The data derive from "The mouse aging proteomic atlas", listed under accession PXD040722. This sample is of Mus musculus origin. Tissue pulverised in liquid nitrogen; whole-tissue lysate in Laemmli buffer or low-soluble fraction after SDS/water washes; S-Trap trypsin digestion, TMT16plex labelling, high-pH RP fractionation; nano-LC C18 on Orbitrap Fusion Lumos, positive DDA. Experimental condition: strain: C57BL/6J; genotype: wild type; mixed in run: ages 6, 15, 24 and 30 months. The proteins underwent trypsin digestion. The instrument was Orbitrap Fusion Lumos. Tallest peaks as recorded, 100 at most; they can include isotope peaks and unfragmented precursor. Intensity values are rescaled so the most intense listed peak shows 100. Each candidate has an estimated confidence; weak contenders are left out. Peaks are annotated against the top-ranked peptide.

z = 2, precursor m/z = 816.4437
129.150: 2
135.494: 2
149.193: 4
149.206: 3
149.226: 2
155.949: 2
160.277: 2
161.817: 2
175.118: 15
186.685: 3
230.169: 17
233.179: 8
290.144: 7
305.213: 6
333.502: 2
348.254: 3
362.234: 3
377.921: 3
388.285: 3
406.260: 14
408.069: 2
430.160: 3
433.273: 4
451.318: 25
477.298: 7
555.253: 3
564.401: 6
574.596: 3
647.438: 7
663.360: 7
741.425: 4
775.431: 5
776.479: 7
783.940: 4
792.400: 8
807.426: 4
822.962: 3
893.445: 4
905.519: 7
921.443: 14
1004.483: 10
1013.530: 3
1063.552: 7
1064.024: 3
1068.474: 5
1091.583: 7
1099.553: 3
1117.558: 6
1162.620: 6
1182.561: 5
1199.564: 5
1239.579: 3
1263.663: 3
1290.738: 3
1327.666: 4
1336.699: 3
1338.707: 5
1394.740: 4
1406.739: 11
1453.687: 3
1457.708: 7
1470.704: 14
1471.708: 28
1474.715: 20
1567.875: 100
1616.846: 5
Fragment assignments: 451.318 (y1 +K[TMTpro]); 564.401 (y2 +I); 406.260 (b1 +[TMTpro]-T); 477.298 (b2 +A); 663.360 (b4 +GE); 792.400 (b5 +E); 921.443 (b6 +E); 1068.474 (b7 +M[Oxidation]); 647.438 (y3-CH4SO); 776.479 (y4-CH4SO); 905.519 (y5-CH4SO); 1091.583 (y7-CH4SO); 1162.620 (y8-CH4SO); 1004.483 (b7-CH4SO); 1117.558 (b8-CH4SO); 893.445 (a6); 305.213 (intact tag)
Peptide: [TMTpro]-TAGEEEM[Oxidation]IK[TMTpro] (prob. 0.90)
PTMs: a TMTpro tag on the N-terminus, oxidation on M7 and a TMTpro tag on K9 | Formula: C57[13C]14H120N12[15N]4O24S | Calculated mass: 1630.8733 Da | Precursor mass error: -0.3 ppm | Matched intensity: 29% | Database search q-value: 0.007 | Species: Mus musculus | Observed mass: 1630.873 Da